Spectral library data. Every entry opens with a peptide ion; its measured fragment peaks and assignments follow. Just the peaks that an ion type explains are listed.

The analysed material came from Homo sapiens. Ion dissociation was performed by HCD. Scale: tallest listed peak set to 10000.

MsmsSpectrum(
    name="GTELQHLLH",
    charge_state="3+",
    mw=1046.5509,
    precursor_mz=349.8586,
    peaks={101.072: (1598, "immonium Q"), 102.056: (1425, "immonium E"), 110.072: (8975, "immonium H"), 131.082: (4443, "a2"), 141.066: (1807, "b2-H2O"), 156.077: (10000, "y1"), 159.077: (2139, "b2"), 203.103: (969, "internal-TE-CO"), 213.088: (406, "internal-TE-H2O"), 231.099: (566, "internal-TE"), 242.151: (691, "internal-LQ"), 251.151: (1436, "y2-H2O"), 260.156: (1130, "y4 2+"), 266.125: (351, "internal-QH"), 269.162: (2537, "y2"), 270.109: (639, "b3-H2O"), 315.672: (2017, "y5-NH3 2+"), 324.186: (564, "y5 2+"), 343.855: (1812, "precursor-H2O 3+"), 364.236: (963, "y3-H2O"), 379.210: (779, "internal-LQH"), 380.728: (2094, "y6 2+"), 382.246: (1515, "y3"), 436.244: (3894, "y7-H2O 2+"), 445.250: (1071, "y7 2+"), 492.295: (496, "internal-LQHL"), 508.254: (357, "internal-ELQH"), 519.306: (2542, "y4"), 630.338: (861, "y5-NH3"), 647.365: (692, "y5")}
)
Chance of being right: 0.99